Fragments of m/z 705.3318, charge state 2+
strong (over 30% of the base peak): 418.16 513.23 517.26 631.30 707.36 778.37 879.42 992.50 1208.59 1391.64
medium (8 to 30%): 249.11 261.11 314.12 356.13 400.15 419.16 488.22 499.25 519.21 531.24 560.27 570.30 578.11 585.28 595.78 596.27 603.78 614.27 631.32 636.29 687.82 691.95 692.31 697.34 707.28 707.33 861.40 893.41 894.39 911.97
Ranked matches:
1) SNSELTFNPDGTK - 0.99
Mods: none
Intensity explained: 60%
Cleavages seen: 6 of 12
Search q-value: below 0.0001
From protein: Membrane protein YfhO (SAMN05444388_105170, A0A1M5NYH9)
Protein positions: 253-265
Taxon: Flavobacterium johnsoniae
Stretches of unproven order: S1-N2, S3-E4, P9-K13
Peak identities:
| m/z | ion |
|---|---|
| 517.26 | y5 |
| 879.42 | y8 |
| 631.30 | y6 |
| 778.37 | y7 |
| 992.50 | y9 |
| 418.16 | b4 |
| 1208.59 | y11 |
| 513.23 | b5-H2O |
| 400.15 | b4-H2O |
| 595.78 | y11-H2O 2+ |
| 499.25 | y5-H2O |
| 531.24 | b5 |
| 614.27 | b6-H2O |
| 861.40 | y8-H2O |
| 893.41 | b8 |
| 596.27 | y11-NH3 2+ |

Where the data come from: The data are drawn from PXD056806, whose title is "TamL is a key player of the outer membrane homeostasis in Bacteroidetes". The sample under study is from Flavobacterium johnsoniae. The sample: medium: CYE medium. Digestion protease: trypsin. Data were collected on timsTOF Pro.